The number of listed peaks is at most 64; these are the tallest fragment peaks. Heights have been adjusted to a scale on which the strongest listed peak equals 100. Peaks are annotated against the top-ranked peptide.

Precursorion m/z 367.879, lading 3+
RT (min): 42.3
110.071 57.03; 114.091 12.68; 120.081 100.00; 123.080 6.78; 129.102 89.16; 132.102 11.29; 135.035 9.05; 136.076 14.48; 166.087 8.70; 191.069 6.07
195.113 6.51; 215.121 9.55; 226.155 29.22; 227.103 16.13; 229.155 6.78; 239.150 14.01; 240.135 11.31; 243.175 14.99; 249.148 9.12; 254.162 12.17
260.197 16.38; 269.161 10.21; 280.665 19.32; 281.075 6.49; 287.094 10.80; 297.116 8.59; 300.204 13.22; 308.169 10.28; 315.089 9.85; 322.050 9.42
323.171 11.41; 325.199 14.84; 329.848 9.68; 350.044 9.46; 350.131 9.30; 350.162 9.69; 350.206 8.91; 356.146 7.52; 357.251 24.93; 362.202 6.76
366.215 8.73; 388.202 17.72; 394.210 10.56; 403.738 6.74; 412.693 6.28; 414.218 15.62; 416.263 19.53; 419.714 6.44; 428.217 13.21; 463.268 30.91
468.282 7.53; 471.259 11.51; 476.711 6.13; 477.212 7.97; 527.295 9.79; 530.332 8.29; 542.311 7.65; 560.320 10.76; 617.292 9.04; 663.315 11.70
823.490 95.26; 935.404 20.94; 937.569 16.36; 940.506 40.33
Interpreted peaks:
m/z 132.10: y1 +L
m/z 269.16: y2 +H
m/z 366.22: y3 +P
m/z 463.27: y4 +P
m/z 560.32: y5 +P
m/z 280.67: y5++
m/z 542.31: b4
m/z 114.09: y1-H2O
m/z 362.20: precursor-NH3+++
m/z 110.07: imm(H)
m/z 136.08: imm(Y)
First choice: KYLHPPPHL (0.99)
Mods: none
Formula: C54H80N14O11
Calculated monoisotopic mass: 1100.6131 Da
Intensity explained: 18%
Order not fixed by the main ion series: K1-H4

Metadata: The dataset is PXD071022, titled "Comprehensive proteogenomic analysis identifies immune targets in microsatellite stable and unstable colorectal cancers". The sample originates from Homo sapiens. Conditions of this sample: material: primary tumor tissue (colon); clinical group: mucinous adenocarcinoma; extract: HLA class I peptides (W6/32 immunoprecipitation). There was no protease digestion in this experiment. Run on Orbitrap Ascend.